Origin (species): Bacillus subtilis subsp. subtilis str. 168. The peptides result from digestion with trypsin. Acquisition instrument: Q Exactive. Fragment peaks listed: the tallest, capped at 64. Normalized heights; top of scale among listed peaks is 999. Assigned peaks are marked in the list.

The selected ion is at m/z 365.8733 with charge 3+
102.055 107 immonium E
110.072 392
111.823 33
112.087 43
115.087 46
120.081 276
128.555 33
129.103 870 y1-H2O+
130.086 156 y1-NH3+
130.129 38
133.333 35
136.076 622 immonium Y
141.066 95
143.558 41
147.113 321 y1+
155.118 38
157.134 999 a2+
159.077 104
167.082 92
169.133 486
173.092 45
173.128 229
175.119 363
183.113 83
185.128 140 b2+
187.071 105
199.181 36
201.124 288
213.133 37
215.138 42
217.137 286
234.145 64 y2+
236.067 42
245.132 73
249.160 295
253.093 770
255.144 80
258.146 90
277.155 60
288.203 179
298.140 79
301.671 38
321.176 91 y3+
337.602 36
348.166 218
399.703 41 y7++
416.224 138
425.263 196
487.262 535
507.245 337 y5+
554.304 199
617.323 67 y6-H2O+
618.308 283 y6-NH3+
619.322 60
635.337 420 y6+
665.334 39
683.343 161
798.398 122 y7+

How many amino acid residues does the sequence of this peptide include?
Residues: 10.

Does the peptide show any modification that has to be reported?
No, there is none to report.

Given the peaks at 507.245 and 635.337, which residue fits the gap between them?
Gap 128.092: lysine (K), residue mass 128.095.

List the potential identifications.
AILYKGESSK (0.99)

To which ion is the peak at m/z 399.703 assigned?
Ion: y7++. m/z: 399.703. Corresponds to the last 7 residues (YKGESSK), charge 2+.

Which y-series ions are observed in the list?
y1, y2, y3, y5, y6 and y7.